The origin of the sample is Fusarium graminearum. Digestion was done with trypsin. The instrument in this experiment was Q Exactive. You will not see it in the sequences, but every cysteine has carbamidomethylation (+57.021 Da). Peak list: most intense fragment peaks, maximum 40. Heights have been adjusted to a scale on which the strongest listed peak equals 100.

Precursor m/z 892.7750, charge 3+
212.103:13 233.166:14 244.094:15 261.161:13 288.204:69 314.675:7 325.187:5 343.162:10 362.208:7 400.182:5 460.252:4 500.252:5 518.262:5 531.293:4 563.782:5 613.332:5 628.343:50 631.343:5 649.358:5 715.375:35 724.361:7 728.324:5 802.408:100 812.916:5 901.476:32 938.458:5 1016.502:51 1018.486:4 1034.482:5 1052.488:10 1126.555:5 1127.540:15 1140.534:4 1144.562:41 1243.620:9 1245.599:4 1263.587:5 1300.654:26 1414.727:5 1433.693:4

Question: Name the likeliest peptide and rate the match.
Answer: {"LFTSSLSSDNPNLGVQDVSSPAGDIR": "99%"}

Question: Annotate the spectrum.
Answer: [(288.204, "y2"), (460.252, "y4"), (531.293, "y5"), (628.343, "y6"), (314.675, "y6++"), (715.375, "y7"), (802.408, "y8"), (901.476, "y9"), (1016.502, "y10"), (1144.562, "y11"), (1243.620, "y12"), (1300.654, "y13"), (812.916, "y16++"), (261.161, "b2"), (362.208, "b3"), (649.358, "b6"), (938.458, "b9"), (1052.488, "b10"), (1263.587, "b12"), (1433.693, "b14"), (1126.555, "y11-H2O"), (1127.540, "y11-NH3"), (563.782, "y11-H2O++"), (518.262, "b5-H2O"), (631.343, "b6-H2O"), (1034.482, "b10-H2O"), (233.166, "a2"), (212.103, "int. NP"), (244.094, "int. QD"), (325.187, "int. PNL"), (343.162, "int. VQD"), (400.182, "int. GVQD")]

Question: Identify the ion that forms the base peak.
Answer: The ion y8 gives the peak at m/z 802.408; it corresponds to the last 8 residues (SSPAGDIR), charge 1+.